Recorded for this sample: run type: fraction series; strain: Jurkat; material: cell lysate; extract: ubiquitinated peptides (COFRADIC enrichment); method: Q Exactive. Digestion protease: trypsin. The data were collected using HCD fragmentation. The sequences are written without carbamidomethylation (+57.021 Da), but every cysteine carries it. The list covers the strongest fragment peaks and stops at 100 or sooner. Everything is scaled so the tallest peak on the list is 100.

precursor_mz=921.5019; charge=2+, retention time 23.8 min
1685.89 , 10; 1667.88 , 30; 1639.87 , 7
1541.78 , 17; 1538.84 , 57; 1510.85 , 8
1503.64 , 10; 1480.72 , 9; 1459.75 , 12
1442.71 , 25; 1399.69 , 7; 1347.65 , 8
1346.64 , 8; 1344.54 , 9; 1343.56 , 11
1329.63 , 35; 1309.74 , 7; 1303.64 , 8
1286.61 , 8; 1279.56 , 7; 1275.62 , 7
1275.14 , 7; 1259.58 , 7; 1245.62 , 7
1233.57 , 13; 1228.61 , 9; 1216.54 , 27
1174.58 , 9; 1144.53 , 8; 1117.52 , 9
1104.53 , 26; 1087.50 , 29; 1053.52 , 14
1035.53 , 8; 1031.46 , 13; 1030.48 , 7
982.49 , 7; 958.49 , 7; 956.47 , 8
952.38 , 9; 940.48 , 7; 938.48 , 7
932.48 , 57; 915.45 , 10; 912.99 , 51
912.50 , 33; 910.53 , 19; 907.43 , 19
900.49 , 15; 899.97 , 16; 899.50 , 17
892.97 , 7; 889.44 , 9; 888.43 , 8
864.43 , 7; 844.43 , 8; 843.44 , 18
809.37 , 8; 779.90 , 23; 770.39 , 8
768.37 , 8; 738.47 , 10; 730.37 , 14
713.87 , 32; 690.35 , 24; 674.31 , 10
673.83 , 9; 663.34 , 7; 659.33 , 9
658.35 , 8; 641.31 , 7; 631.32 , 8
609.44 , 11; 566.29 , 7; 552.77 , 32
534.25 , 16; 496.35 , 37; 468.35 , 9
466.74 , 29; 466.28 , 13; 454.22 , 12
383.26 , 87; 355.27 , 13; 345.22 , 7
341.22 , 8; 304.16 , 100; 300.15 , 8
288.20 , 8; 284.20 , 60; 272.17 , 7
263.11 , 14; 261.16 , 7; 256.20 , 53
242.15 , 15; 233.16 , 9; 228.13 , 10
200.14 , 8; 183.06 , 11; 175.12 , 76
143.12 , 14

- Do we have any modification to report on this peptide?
  Yes, acetylation on the N-terminus.

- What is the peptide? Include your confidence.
  [+42.0106]-KLVIIEGDLERTEER
Confidence: firm
Other contenders: none in contention

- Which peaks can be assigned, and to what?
  175.12	y1+
304.16	y2+
534.25	y4+
690.35	y5+
932.48	y7+
466.74	y7++
1104.53	y9+
552.77	y9++
1233.57	y10+
1346.64	y11+
673.83	y11++
730.37	y12++
779.90	y13++
284.20	b2+
383.26	b3+
496.35	b4+
609.44	b5+
738.47	b6+
910.53	b8+
1538.84	b13+
1667.88	b14+
915.45	y7-NH3+
1030.48	y8-NH3+
1087.50	y9-NH3+
1216.54	y10-NH3+
1329.63	y11-NH3+
1442.71	y12-NH3+
1541.78	y13-NH3+
143.12	a1+
256.20	a2+
355.27	a3+
468.35	a4+
1510.85	a13+
912.50	precursor-H2O++
912.99	precursor-NH3++
300.15	internal IEG
1347.65	y11+ 13C

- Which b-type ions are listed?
  b2, b3, b4, b5, b6, b8, b13 and b14.

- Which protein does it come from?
  Tropomyosin alpha-3 chain (TPM3, P06753), residues 169 to 183.

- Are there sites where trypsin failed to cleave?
  The sequence shows 2: after K1 and R11.

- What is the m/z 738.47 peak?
  Peak m/z 738.47 -> b6+: the first 6 residues (KLVIIE), charge 1+.